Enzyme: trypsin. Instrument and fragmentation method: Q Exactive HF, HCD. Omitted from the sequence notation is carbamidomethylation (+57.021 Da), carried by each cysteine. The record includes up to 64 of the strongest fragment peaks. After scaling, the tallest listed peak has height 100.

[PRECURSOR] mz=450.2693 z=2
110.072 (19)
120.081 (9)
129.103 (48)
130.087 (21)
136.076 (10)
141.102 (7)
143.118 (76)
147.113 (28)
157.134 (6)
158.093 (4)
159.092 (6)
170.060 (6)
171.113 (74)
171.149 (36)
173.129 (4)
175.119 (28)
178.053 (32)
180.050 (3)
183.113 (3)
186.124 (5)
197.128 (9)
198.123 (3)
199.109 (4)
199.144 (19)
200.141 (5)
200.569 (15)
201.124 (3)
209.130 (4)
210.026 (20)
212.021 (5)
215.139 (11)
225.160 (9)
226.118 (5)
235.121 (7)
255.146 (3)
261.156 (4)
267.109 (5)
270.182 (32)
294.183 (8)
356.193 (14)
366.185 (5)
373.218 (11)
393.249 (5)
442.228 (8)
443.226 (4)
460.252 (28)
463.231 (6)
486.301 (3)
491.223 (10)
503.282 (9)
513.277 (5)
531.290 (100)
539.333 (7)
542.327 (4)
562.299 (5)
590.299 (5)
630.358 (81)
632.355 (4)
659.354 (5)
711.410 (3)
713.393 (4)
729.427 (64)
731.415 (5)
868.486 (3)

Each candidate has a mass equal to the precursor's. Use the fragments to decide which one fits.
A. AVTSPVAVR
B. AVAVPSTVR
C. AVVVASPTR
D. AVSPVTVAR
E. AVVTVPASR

Select C (AVVVASPTR).

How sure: 0.99
Peak identities:
y5: 531.290
y6: 630.358
a2: 143.118
b2: 171.113
y7: 729.427
int. VV-CO: 171.149
b3: 270.182
y1: 175.119
y4: 460.252
int. VV: 199.144
y3-NH3: 356.193
y3: 373.218
y5-H2O: 513.277
y4-NH3: 443.226
y1-NH3: 158.093
int. PT: 199.109
y7-H2O: 711.410